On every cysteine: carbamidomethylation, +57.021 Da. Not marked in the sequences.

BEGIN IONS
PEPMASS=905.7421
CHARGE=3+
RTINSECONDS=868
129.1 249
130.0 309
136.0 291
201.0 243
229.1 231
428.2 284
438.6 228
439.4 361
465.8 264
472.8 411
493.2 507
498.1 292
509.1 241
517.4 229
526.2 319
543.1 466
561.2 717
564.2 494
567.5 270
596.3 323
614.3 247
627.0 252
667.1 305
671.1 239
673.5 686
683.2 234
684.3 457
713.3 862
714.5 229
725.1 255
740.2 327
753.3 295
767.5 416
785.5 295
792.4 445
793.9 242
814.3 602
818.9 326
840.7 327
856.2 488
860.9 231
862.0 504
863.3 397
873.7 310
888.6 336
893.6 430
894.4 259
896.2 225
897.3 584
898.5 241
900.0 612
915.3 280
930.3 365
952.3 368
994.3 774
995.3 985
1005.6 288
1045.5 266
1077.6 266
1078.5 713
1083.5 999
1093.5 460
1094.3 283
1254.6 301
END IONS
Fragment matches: 493.2 is y(5); 564.2 is y(6) +A; 792.4 is y(8) +NN; 1093.5 is y(11) +VTT; 893.6 is y(18)++; 1078.5 is y(22)++; 561.2 is b(6); 930.3 is b(10); 465.8 is b(10)++; 129.1 is y(1)-H2O; 673.5 is b(15)-H2O++; 900.0 is parent-H2O+++; 1094.3 is y(11) 13C
Call: SSSNNAPSNASSSATVCVTTNNASSATK (0.90)
Modified residues: only the fixed ones; Theoretical neutral mass: 2714.2049 Da; Intensity explained: 25%; Bonds covered: 6 of 27; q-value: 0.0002; Precursor neutral mass: 2714.204 Da; Order taken from the database: S1-A6, P7-A10, S11-C17, V18-T20, S24-K28

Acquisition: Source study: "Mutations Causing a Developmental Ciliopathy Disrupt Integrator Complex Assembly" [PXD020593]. The study covers Drosophila melanogaster and Homo sapiens. Enzyme: trypsin. Instrument of acquisition: Orbitrap Fusion. Fragment m/z values are accurate only to about 0.5.